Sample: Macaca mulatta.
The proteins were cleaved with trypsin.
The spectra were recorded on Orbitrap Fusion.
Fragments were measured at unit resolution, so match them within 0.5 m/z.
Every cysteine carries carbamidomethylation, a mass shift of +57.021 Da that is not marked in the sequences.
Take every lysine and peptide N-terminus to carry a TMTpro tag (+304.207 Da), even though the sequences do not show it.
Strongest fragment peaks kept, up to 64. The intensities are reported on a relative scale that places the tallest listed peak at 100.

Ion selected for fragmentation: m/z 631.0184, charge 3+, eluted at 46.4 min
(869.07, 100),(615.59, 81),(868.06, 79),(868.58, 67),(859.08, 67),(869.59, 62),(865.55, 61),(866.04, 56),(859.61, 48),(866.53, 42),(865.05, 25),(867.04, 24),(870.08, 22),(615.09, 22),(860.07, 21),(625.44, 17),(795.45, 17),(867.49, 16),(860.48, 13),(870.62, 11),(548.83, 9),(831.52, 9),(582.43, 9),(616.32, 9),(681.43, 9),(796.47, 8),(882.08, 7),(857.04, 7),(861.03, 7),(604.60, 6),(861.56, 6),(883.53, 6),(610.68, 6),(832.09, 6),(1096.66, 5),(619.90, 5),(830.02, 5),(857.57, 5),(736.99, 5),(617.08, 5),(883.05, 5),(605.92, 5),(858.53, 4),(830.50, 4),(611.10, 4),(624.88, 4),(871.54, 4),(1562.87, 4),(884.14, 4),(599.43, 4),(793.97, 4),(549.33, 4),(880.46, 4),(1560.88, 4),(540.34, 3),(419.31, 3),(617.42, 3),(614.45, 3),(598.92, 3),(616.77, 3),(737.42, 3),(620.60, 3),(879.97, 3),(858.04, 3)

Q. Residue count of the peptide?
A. Residue count: 10.

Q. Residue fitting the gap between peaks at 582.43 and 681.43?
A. The difference is 99.00, which corresponds to valine (V), residue mass 99.07.

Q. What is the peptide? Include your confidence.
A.
- NYVNPNYKDR (prob. 95%)

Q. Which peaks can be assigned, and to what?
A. 419.31 is b1 | 548.83 is y6^2 | 582.43 is b2 | 605.92 is y7^2 | 625.44 is p-H2O^3 | 681.43 is b3 | 736.99 is y9^2 | 795.45 is b4 | 796.47 is b4 isotope | 859.08 is b9^2 | 868.58 is y4-NH3 | 1096.66 is y6

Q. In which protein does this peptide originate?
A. Polymeric immunoglobulin receptor (PIGR, F6WY82), residues 181 to 190.

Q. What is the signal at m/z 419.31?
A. mz=419.31; ion=b1; description=the first residue (N), charge 1+

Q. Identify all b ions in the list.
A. b1, b2, b3, b4 and b9.

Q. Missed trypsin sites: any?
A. The count is 1, after K8.